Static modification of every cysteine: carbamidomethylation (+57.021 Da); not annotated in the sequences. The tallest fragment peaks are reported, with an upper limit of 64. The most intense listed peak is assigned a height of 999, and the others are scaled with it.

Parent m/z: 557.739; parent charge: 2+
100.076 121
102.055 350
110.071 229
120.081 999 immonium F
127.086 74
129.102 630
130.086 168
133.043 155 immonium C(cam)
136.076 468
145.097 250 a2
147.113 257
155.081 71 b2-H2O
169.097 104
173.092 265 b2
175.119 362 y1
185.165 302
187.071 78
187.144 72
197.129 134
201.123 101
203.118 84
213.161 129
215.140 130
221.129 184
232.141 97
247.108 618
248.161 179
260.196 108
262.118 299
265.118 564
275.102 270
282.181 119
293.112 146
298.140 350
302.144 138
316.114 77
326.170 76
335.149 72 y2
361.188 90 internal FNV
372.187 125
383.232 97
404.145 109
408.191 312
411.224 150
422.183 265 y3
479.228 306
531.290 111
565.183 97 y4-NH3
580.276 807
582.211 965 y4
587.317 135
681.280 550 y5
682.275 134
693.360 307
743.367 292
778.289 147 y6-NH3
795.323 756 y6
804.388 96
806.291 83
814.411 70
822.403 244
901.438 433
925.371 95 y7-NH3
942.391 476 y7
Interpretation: ATFNVCSCR
Confidence: 0.99
Calculated mass: 1113.4695 Da
Intensity explained: 35%
Precursor neutral mass: 1113.463 Da
Stretches of unproven order: A1-T2

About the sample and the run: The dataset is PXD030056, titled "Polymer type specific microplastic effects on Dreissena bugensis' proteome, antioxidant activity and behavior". The material is from Dreissena rostriformis bugensis. Conditions of this sample: material: digestive gland. The digestion used trypsin. Data were collected on Q Exactive HF-X.